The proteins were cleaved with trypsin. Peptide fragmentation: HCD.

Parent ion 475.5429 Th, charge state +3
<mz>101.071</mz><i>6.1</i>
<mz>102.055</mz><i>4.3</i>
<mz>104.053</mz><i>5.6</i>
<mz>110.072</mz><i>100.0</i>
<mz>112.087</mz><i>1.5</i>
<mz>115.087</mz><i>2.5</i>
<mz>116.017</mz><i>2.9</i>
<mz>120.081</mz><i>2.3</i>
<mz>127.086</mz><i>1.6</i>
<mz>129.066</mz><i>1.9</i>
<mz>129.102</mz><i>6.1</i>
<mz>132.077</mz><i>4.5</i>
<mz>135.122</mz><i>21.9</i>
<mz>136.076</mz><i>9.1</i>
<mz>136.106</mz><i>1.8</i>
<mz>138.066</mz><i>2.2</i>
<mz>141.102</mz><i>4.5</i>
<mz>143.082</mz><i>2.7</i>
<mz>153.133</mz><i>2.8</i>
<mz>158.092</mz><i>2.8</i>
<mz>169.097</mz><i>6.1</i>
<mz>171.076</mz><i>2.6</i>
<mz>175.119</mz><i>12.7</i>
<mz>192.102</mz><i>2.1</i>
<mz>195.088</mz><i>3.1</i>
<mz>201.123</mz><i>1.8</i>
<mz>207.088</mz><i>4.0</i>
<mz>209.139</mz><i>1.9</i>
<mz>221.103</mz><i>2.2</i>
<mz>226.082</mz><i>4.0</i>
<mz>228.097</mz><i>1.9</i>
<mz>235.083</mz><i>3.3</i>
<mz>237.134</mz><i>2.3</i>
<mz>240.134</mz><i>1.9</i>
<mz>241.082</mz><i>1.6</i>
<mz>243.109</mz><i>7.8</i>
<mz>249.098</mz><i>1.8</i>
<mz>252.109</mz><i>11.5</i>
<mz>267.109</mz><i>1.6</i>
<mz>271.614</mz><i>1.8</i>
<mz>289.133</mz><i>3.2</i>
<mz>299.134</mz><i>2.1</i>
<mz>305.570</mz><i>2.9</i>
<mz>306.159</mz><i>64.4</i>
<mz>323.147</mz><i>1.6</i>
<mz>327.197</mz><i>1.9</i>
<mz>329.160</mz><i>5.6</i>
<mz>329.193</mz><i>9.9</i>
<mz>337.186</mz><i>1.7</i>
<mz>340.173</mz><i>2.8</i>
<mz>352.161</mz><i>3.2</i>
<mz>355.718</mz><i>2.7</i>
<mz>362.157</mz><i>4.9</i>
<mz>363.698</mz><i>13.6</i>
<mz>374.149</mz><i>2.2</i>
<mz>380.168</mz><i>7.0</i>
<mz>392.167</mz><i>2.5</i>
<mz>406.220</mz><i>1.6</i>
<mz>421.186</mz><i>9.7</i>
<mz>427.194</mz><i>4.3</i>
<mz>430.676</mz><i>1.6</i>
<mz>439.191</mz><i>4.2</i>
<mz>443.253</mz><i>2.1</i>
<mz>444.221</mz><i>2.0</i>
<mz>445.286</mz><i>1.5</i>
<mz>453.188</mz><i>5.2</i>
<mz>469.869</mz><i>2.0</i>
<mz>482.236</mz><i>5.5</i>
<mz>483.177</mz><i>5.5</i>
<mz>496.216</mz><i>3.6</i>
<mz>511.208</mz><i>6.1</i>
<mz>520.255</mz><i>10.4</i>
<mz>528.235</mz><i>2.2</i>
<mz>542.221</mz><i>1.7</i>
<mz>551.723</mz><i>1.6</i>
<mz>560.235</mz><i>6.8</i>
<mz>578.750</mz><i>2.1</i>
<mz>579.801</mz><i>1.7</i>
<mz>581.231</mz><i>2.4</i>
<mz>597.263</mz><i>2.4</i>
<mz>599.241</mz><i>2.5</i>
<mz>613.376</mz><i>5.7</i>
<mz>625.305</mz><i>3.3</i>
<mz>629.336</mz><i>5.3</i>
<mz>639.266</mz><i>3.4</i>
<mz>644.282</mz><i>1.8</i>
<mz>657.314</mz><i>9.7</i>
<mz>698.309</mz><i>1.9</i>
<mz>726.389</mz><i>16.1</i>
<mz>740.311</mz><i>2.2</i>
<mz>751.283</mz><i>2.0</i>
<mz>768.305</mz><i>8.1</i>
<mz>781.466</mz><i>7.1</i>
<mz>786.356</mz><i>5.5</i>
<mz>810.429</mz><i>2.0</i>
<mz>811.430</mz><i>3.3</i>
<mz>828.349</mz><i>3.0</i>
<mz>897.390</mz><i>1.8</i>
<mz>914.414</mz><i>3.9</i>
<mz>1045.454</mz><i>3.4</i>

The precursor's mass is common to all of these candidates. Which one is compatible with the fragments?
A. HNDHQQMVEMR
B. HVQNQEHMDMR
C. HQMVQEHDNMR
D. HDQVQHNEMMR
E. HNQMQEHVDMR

E, peptide HNQMQEHVDMR.

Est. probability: 99%
Assignments: 110.07 imm H, 306.16 y2+, 175.12 y1+, 252.11 b2+, 520.26 y4+, 421.19 y3+, 657.31 y5+, 768.31 b6+, 243.11 NQ internal, 380.17 b3+, 560.24 b9++, 511.21 b4+, 101.07 imm Q, 104.05 imm M, 329.16 y5++, 786.36 y6+, 453.19 b7++, 362.16 b3-H2O+, 102.06 imm E, 914.41 y7+, 639.27 b5+, 1045.45 y8+, 235.08 b2-NH3+, 289.13 y2-NH3+, 352.16 HVD internal, 158.09 y1-NH3+, 237.13 HV internal, 374.15 NQM internal, 740.31 a6+, 578.75 y9-NH3++, 469.87 parent-NH3+++, 751.28 b6-NH3+, 209.14 HV-CO internal, 249.10 EH-H2O internal, 897.39 y7-NH3+, 644.28 y10++, 551.72 b9-NH3++, 267.11 EH internal, 112.09 imm R-NH3